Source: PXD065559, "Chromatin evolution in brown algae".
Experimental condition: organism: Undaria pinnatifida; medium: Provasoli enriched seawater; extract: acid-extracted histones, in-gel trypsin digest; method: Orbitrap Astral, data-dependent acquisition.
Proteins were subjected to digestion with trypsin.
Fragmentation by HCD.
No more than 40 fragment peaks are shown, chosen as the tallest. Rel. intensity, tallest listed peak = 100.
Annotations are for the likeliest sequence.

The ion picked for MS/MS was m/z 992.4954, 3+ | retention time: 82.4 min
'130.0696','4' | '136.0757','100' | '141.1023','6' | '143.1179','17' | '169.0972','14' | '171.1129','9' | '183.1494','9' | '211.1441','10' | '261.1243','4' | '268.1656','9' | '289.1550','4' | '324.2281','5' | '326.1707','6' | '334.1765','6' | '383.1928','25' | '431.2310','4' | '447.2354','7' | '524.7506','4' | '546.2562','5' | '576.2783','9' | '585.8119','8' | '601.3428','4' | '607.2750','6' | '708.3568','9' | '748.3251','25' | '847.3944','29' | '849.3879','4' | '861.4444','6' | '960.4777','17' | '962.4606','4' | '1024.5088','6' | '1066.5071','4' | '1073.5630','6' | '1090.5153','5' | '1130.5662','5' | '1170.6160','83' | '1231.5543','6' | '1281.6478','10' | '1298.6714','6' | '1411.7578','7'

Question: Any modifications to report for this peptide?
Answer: Yes. To report: oxidation on M15.

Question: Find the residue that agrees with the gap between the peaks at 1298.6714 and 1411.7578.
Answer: Delta = 113.0864; match: leucine or isoleucine (L/I) (residue mass 113.0841).

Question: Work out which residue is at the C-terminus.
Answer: Lysine (K)

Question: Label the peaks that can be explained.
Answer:
m/z 136.0757: imm. Y
m/z 141.1023: internal PA-CO
m/z 143.1179: a2
m/z 169.0972: internal PA
m/z 171.1129: b2
m/z 183.1494: internal PL-CO
m/z 211.1441: internal PL
m/z 261.1243: internal YP
m/z 268.1656: internal PAV
m/z 324.2281: internal PLI
m/z 326.1707: internal DPL
m/z 334.1765: b3
m/z 383.1928: internal PAVD
m/z 431.2310: b4
m/z 447.2354: y3
m/z 576.2783: y4
m/z 585.8119: y10²⁺
m/z 748.3251: y6
m/z 847.3944: y7
m/z 960.4777: y8
m/z 1073.5630: y9
m/z 1130.5662: y20²⁺
m/z 1170.6160: y10
m/z 1281.6478: y11-NH3
m/z 1298.6714: y11
m/z 1411.7578: y12

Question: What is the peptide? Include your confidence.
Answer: GIYPAVDPLDSTSTM[Oxidation]LQPLIVGDEHYK
Probability correct: 98%

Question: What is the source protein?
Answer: ATP synthase subunit beta, chloroplastic (atpB, A0A0R6M916, Undaria pinnatifida), residues 349 to 375 (shared; other genes: 1).

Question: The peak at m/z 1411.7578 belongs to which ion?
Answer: The peak at m/z 1411.7578 is y12: the last 12 residues (LQPLIVGDEHYK), charge 1+.

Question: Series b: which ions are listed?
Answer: b2, b3 and b4.